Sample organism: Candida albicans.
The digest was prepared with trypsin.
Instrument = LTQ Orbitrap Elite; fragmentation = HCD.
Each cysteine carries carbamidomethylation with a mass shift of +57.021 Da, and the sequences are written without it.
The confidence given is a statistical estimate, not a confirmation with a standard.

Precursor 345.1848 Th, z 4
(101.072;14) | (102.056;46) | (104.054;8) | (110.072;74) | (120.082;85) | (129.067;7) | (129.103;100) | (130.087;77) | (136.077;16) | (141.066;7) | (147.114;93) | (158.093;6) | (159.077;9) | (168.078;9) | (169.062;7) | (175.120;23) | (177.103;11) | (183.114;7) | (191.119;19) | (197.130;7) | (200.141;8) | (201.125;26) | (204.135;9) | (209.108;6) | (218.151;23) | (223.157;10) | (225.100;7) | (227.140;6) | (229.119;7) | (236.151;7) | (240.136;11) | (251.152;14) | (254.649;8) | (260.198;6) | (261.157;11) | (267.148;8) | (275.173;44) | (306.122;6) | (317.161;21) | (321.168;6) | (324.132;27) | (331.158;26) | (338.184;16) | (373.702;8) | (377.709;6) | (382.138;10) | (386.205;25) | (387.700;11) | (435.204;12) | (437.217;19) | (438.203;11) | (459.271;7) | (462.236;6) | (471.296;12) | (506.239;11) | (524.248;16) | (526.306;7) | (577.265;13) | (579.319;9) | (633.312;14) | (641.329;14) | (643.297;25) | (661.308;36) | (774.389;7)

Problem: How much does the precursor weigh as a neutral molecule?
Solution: The calculation (m/z − 1.00728) × 4 returns 1376.710 Da.

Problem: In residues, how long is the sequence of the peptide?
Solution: Residues: 13.

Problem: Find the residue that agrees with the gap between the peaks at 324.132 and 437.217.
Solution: The observed gap, 113.085, agrees with the residue mass of leucine or isoleucine (L/I), 113.084.

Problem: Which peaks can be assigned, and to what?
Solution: y1+ +K (147.114); y2+ +A (218.151); y3+ +G (275.173); b3+ +DAH (324.132); b4+ +I (437.217); b5+ +S (524.248); b6+ +H (661.308); b6++ (331.158); b7+ +I (774.389); b7++ (387.700); y1-H2O+ (129.103); y1-NH3+ (130.087); y2-H2O+ (200.141); y2-NH3+ (201.125); y4-H2O+ (386.205); b2-H2O+ (169.062); b3-H2O+ (306.122); b5-H2O+ (506.239); b6-H2O+ (643.297); a2+ (159.077); a6+ (633.312); GA-CO internal (101.072); GA internal (129.067); HI-CO internal (223.157); SH internal (225.100); HI internal (251.152); HIS internal (338.184); E immonium (102.056); H immonium (110.072)

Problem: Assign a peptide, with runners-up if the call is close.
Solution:
#1 DAHISHIISEGAK (99%)

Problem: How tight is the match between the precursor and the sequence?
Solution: Compared with the calculated m/z (345.1835), the error amounts to +3.8 ppm.